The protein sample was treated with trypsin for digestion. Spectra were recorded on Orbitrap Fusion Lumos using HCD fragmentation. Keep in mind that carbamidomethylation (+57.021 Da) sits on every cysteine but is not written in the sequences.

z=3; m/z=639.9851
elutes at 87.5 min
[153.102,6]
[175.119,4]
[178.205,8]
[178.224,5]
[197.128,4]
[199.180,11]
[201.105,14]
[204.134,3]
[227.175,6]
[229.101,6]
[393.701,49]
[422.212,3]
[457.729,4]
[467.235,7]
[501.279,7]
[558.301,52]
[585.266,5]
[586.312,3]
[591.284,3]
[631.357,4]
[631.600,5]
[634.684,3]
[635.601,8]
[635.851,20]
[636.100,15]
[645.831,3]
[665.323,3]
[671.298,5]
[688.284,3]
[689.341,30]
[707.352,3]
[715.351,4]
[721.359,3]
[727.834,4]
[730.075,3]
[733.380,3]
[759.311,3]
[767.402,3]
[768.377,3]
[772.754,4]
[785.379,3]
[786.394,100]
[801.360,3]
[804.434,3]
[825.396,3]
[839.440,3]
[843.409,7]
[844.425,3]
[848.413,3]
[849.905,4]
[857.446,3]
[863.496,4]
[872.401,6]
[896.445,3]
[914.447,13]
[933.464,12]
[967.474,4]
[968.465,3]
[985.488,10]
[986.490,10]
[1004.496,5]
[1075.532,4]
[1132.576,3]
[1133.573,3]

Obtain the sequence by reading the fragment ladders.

From precursor m/z 639.9851 and charge 3+, the neutral mass comes to 1916.933 Da.

y ladder from the C-terminus, baseline water + proton = 19.018:
y1 175.119: +156.101 = R
y 501.279: +326.160 = a gap (residues unknown)
y 558.301: +57.022 = G
y 689.341: +131.040 = M
y 786.394: +97.053 = P
y 933.464: +147.070 = F
y 1004.496: +71.032 = A
y 1075.532: +71.036 = A
Spacing between the final y ion and MH+: 842.41 = a gap (residues unknown)

The b series goes from the N-terminus, and its starting value is a proton (1.007):
b2 227.175: +226.168 = possibly L/I + L/I
b 586.312: +359.137 = a gap (residues unknown)
b 715.351: +129.039 = E
b 843.409: +128.058 = Q
b 914.447: +71.038 = A
b 985.488: +71.041 = A

Sequence with mass gaps: <226.168><359.137>EQAAFPMG<326.160>R.

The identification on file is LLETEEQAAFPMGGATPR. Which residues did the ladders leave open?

226.168: LL, 226.168 by calculation
359.137: ETE, 359.133 by calculation
326.160: GATP, 326.159 by calculation
Total: 1916.930 Da calculated, 1916.933 Da from the precursor.

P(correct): 99%
Fragment annotation:
| m/z | ion |
|---|---|
| 175.119 | y1 |
| 501.279 | y5 |
| 558.301 | y6 |
| 689.341 | y7 |
| 786.394 | y8 |
| 393.701 | y8++ |
| 933.464 | y9 |
| 467.235 | y9++ |
| 1004.496 | y10 |
| 1075.532 | y11 |
| 227.175 | b2 |
| 586.312 | b5 |
| 715.351 | b6 |
| 843.409 | b7 |
| 914.447 | b8 |
| 985.488 | b9 |
| 768.377 | y8-H2O |
| 986.490 | y10-H2O |
| 825.396 | b7-H2O |
| 896.445 | b8-H2O |
| 967.474 | b9-H2O |
| 968.465 | b9-NH3 |
| 199.180 | a2 |
| 201.105 | internal-PM-CO |
| 229.101 | internal-PM |